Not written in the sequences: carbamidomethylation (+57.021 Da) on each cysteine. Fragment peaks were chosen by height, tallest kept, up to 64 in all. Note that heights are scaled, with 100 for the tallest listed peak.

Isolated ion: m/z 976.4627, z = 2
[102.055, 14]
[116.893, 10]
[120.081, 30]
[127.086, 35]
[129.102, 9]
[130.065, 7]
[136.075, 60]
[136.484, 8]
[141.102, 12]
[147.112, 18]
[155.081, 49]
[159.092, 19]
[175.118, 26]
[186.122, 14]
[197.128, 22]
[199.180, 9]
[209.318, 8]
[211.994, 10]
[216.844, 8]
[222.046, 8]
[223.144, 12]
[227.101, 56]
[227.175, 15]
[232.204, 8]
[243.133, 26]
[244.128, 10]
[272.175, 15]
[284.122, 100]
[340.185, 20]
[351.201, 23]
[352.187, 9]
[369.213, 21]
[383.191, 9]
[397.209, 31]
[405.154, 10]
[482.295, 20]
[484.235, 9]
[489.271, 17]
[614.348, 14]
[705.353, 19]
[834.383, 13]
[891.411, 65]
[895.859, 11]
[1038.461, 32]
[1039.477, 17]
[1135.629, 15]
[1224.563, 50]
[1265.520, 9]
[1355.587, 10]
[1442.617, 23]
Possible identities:
1. GPELLSMWFGESESNIR | 0.99
PTMs: none
Formula: C86H130N22O28S
Monoisotopic mass: 1950.9146 Da
Precursor mass error: -1.9 ppm
Bonds covered: 12 of 16
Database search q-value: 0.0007
From protein: AAA family ATPase (DASC09_051780, A0AAV5QSQ0)
Protein positions: 555-571
Annotation: b3 284.122, y8 891.411, PE internal 227.101, y10 1224.563, b2 155.081, a2 127.086, y9 1038.461, b4 397.209, immonium F 120.081, y1 175.118, EL internal 243.133, y12 1442.617, a4 369.213, PEL internal 340.185, immonium W 159.092, y6 705.353, y4 489.271, LL internal 227.175, immonium E 102.055, y7 834.383, y11 1355.587, SMW internal 405.154, LL-28 internal 199.180

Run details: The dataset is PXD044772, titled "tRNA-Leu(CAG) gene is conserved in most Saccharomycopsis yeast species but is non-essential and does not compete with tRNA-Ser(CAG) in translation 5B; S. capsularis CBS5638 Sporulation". The sample comes from Saccharomycopsis capsularis. Experimental condition: strain: CBS5638; material: cells; treatment: sporulation; time: 24 days; medium: YM agar. The proteins underwent trypsin digestion. Data were collected on Q Exactive. The peak lists were processed by MaxQuant, which moves fragments of known charge to their 1+ m/z.